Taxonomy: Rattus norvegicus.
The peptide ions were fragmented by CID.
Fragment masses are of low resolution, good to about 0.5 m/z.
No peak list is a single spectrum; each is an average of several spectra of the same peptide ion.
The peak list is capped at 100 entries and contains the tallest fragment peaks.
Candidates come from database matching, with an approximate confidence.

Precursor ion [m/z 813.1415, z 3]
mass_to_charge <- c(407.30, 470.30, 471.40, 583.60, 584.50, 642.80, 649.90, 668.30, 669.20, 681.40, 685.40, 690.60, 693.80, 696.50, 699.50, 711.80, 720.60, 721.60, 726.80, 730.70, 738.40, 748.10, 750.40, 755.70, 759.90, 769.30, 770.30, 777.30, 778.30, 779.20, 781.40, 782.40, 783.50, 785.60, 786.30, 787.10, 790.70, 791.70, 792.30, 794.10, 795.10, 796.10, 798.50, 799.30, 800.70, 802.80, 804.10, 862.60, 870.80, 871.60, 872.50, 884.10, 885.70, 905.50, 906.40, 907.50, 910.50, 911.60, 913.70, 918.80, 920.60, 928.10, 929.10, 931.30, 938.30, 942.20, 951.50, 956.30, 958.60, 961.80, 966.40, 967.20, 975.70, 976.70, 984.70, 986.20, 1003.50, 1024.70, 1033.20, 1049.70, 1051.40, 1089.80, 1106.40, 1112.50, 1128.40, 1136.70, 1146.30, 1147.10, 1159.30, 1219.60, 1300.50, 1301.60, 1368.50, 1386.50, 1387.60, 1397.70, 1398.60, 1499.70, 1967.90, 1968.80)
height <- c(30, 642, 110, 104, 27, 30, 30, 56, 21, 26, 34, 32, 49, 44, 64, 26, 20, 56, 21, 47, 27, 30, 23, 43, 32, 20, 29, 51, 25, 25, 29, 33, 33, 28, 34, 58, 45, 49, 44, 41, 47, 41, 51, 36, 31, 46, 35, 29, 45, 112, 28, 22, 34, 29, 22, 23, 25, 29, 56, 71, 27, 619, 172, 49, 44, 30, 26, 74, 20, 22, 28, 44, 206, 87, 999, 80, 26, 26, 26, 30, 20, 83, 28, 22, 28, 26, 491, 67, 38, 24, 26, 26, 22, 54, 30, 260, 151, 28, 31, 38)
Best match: LLLQSLGDSTMAGVLNQLLPLIK
Probability correct: 99%
PTMs: none | Monoisotopic mass: 2436.4026 Da
Matched peaks: y4 = 470.30; y5 = 583.60; y6 = 696.50; y18++ = 942.20; y20++ = 1049.70; b6 = 668.30; b15 = 1499.70; b17++ = 871.60; b18++ = 928.10; b19 = 1967.90; b19++ = 984.70; b21++ = 1089.80; b22++ = 1146.30; b19-H2O++ = 975.70; y4 isotope = 471.40; y5 isotope = 584.50; b6 isotope = 669.20; b19 isotope = 1968.80